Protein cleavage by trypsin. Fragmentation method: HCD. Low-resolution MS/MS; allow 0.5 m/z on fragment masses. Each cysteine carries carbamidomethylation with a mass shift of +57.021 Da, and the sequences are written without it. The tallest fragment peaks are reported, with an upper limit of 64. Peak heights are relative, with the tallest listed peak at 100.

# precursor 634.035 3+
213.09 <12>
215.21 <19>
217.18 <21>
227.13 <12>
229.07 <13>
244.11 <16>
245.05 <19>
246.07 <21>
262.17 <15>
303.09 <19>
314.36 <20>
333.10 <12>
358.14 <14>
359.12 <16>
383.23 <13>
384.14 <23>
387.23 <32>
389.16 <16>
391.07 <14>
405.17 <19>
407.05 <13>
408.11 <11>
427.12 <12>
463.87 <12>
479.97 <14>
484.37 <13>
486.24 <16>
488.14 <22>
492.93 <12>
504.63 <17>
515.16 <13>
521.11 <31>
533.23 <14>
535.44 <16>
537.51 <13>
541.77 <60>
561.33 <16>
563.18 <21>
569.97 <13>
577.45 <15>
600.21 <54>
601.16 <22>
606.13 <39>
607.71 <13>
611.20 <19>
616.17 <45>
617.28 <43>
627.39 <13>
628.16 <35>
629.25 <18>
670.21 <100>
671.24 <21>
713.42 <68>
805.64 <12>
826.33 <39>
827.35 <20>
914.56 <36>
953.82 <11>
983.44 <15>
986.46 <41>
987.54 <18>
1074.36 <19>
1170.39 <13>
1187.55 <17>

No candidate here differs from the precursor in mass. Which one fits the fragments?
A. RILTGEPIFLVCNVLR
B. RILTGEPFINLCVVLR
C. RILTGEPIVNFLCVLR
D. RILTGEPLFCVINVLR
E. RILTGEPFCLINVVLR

Answer: E
Matched b and y ion counts: 7 for A, 12 for B, 7 for C, 9 for D and 17 for E.

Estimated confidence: 99%
Interpreted peaks: b(3) = 383.23, b(7)(2+) = 384.14, y(3) = 387.23, b(4) = 484.37, y(4) = 486.24, y(5) = 600.21, y(5) 13C = 601.16, y(10)(2+) = 616.17, prec-18(3+) = 628.16, b(6) = 670.21, b(6) 13C = 671.24, y(6) = 713.42, y(7) = 826.33, y(7) 13C = 827.35, b(8) = 914.56, y(8) = 986.46, y(8) 13C = 987.54, b(9) = 1074.36, b(10) = 1187.55